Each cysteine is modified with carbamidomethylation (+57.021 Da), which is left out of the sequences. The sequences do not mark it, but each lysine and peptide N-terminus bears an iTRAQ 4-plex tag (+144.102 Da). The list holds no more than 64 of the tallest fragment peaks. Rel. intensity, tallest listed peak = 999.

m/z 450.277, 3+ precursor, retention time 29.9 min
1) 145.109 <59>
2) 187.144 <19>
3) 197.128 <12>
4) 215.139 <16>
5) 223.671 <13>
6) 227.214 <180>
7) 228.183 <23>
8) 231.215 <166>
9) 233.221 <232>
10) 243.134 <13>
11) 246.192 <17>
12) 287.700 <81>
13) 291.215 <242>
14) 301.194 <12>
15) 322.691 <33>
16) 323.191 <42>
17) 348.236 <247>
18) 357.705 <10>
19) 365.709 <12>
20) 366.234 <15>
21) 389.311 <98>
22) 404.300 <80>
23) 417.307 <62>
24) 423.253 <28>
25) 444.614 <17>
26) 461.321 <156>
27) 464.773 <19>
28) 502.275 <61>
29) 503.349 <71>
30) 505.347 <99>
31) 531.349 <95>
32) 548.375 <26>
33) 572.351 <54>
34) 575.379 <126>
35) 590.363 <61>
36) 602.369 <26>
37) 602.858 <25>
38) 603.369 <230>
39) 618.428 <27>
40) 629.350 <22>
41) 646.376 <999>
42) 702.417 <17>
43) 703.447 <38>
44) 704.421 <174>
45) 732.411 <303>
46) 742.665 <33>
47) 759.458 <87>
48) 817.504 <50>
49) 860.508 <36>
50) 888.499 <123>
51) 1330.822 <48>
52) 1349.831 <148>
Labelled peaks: 291.215 y1, 348.236 y2, 461.321 y3, 590.363 y4, 703.447 y5, 417.307 b1, 531.349 b2, 646.376 b3, 759.458 b4, 888.499 b5, 572.351 y4-H2O, 629.350 b3-NH3, 389.311 a1, 503.349 a2, 860.508 a5, 215.139 int LE-CO, 243.134 int LE, 145.109 tag ion
Match: KNDLELGK [99%]
PTMs: only the fixed ones | Theoretical neutral mass: 1347.8087 Da | Explained intensity: 51% | Backbone bonds with an ion: 7 of 7 | Organism: Neisseria gonorrhoeae | Measured neutral mass: 1347.809 Da | Residues the ladder does not order: none

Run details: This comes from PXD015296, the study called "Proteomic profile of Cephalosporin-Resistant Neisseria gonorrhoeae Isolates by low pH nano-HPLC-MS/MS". The origin of the sample is Neisseria gonorrhoeae. Recorded for this sample: material: cells; medium: GC agar; time: 20 h growth; extract: whole-cell lysate, tryptic peptides; itraq channels: reference strain ATCC 49226 (114) and three cephalosporin-resistant clinical isolates (115, 116, 117). Digestion protease: trypsin. The data come from Q Exactive.